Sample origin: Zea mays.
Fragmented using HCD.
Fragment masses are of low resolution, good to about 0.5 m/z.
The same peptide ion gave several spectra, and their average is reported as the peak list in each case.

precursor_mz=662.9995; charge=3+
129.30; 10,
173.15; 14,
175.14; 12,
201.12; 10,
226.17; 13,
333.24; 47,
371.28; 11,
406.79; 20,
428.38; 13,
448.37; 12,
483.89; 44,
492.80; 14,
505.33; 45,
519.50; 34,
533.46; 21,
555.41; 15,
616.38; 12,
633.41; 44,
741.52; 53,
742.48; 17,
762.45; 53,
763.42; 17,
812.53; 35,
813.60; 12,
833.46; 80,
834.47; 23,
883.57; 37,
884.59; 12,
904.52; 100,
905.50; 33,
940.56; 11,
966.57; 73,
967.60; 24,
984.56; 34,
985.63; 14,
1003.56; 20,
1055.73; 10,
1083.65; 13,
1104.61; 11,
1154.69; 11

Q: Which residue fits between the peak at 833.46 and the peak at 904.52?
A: The observed gap, 71.06, agrees with the residue mass of alanine (A), 71.04.

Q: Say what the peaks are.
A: 175.14 y1+; 333.24 y3+; 371.28 b7++; 406.79 b8++; 428.38 a4+; 448.37 y4+; 483.89 b10-H2O++; 492.80 b10++; 505.33 y5+; 533.46 b11-H2O++; 555.41 b5+; 616.38 y6-NH3+; 633.41 y6+; 741.52 b7+; 742.48 b7+ M+1; 762.45 y7+; 763.42 y7+ M+1; 812.53 b8+; 813.60 b8+ M+1; 833.46 y8+; 834.47 y8+ M+1; 883.57 b9+; 884.59 b9+ M+1; 904.52 y9+; 905.50 y9+ M+1; 966.57 b10-H2O+; 967.60 b10-H2O+ M+1; 984.56 b10+; 985.63 b10+ M+1; 1003.56 y10+; 1083.65 b11+; 1104.61 y11+; 1154.69 b12+

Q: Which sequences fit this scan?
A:
* LRDAVADAATVAAEQGDTGR - 99%